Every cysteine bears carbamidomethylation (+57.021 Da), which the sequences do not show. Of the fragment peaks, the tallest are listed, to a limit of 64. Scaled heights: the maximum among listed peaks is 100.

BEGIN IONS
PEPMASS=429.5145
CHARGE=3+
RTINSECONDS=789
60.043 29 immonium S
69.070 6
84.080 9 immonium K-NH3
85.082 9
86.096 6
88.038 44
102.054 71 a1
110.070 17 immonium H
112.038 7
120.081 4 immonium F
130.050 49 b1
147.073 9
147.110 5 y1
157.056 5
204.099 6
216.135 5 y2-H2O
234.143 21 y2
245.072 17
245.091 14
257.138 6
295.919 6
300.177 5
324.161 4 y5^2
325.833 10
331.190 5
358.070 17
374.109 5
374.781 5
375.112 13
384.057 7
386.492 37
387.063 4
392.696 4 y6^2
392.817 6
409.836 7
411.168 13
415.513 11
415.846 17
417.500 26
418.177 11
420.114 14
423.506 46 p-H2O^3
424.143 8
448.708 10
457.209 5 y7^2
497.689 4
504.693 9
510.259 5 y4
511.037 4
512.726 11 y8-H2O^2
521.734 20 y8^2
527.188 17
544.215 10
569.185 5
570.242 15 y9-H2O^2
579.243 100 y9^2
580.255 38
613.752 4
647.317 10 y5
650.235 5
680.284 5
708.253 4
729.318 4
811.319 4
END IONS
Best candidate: [Acetyl]-SDEEHHFESK
Match confidence: confident
Chemical formula: C54H75N15O22 | Calculated monoisotopic mass: 1285.5211 Da | Precursor mass error: +0.4 ppm | Intensity explained: 47% | Measured neutral mass: 1285.522 Da | Residues whose order the peaks leave open: F7-E8

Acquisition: Species: Morus alba. Conditions of this sample: material: suspension culture cells; extract: total protein, phenol extraction, tryptic digest; time: 72 h. The protein sample was treated with trypsin for digestion. Peptides were fragmented with CID and the spectra were recorded on 6550 iFunnel Q-TOF LC/MS.